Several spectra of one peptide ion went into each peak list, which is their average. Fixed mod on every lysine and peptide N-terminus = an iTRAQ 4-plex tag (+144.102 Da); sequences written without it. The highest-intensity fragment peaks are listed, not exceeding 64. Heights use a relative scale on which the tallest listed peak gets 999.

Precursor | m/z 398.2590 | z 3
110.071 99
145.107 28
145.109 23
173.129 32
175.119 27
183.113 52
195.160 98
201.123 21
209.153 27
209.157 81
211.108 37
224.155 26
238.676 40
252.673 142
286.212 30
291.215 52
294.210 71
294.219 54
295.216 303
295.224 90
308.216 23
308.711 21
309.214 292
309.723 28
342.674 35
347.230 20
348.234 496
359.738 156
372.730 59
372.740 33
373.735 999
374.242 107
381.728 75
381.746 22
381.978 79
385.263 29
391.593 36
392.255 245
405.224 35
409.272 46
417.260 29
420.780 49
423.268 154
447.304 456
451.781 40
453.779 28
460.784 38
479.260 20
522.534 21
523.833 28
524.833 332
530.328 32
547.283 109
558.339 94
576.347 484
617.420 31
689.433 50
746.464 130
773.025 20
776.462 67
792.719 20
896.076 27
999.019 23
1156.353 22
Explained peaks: 291.215 [y1] | 348.234 [y2] | 447.304 [y3] | 224.155 [y3^2+] | 576.347 [y4] | 689.433 [y5] | 776.462 [y6] | 209.157 [b1^2+] | 252.673 [b2^2+] | 617.420 [b3] | 309.214 [b3^2+] | 746.464 [b4] | 373.735 [b4^2+] | 423.268 [b5^2+] | 451.781 [b6^2+] | 558.339 [y4-18] | 392.255 [precursor-18^3+] | 173.129 [int SI-28] | 183.113 [int SI-18] | 201.123 [int SI] | 145.109 [whole tag] | 374.242 [b4^2+ isotope]
Potential peptides:
- KSIEVGK, near certain
Modifications: only the fixed ones | Chemical formula: C45[13C]9H97N12[15N]3O14 | Calculated mass: 1191.7552 Da | Share of listed intensity explained: 63% | Cleavages seen: 6 of 6

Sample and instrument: Organism(s): Plasmodium falciparum. Fragmentation technique: HCD.